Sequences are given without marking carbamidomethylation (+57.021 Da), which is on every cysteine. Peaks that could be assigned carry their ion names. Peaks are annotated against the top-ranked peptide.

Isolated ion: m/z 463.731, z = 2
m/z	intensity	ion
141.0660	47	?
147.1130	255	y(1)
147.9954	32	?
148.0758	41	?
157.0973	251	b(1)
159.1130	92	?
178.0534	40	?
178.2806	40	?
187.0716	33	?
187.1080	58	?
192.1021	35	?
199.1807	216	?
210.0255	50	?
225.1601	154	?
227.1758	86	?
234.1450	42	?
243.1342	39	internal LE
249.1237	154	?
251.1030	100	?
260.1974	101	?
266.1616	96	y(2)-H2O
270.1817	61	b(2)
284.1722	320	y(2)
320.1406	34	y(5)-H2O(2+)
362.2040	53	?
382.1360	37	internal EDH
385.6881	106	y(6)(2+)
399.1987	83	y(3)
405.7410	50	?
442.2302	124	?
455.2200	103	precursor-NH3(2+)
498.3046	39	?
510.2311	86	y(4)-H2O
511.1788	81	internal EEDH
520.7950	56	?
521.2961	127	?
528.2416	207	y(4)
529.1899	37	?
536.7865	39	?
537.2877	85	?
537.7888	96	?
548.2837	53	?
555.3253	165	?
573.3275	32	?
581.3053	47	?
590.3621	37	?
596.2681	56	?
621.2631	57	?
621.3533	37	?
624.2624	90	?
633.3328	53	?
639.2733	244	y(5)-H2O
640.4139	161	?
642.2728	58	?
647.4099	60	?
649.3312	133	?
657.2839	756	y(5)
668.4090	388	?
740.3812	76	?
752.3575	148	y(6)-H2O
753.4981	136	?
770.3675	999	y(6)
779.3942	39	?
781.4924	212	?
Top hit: [Carbamyl]-ILEEDHK (confidence 0.85) / anything else (confidence 0.15)
Theoretical neutral mass: 925.4505 Da | Bond coverage: 6 of 6 | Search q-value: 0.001

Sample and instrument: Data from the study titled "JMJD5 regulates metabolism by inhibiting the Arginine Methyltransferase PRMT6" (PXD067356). Organisms in this study: Homo sapiens and Mus musculus. Sample details: genotype: JMJD5 catalytically dead mutant. Digestion: trypsin. Spectra from Orbitrap Fusion Lumos, fragmentation method HCD.